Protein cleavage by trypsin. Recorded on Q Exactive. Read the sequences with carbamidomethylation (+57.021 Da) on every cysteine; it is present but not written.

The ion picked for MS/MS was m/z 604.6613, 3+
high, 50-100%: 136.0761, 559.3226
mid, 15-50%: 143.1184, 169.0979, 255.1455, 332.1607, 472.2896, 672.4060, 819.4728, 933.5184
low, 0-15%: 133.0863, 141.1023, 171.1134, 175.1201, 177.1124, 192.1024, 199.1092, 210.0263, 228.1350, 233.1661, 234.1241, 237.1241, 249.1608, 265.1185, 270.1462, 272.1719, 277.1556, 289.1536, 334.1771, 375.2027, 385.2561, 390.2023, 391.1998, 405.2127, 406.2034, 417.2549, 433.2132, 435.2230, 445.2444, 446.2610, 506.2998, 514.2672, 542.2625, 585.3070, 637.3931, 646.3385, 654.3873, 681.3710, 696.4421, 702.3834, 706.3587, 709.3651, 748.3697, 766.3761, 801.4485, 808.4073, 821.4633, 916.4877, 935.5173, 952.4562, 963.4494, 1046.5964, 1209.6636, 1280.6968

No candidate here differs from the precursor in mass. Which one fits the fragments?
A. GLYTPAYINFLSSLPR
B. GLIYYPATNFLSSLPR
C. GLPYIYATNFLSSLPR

GLYTPAYINFLSSLPR, choice A. The b and y ion matches total 15 for A, 9 for B and 9 for C.

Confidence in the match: 0.99
Ion assignments:
136.0761 Imm-Y
141.1023 internal PA-CO
143.1184 a2
169.0979 internal PA
171.1134 b2
175.1201 y1
199.1092 internal TP
228.1350 y4-NH3²⁺
237.1241 internal YT-CO
249.1608 internal LY-CO
255.1455 y2-NH3
265.1185 internal YT
270.1462 internal TPA
272.1719 y2
277.1556 internal LY
332.1607 internal PAY
334.1771 b3
375.2027 internal INF
385.2561 y3
391.1998 internal YIN
435.2230 b4
445.2444 internal PAYI
472.2896 y4
514.2672 b5-H2O
559.3226 y5
585.3070 b6-H2O
654.3873 y6-H2O
672.4060 y6
706.3587 internal PAYINF
748.3697 b7-H2O
766.3761 b7
819.4728 y7
916.4877 y8-NH3
933.5184 y8
1046.5964 y9
1209.6636 y10
1280.6968 y11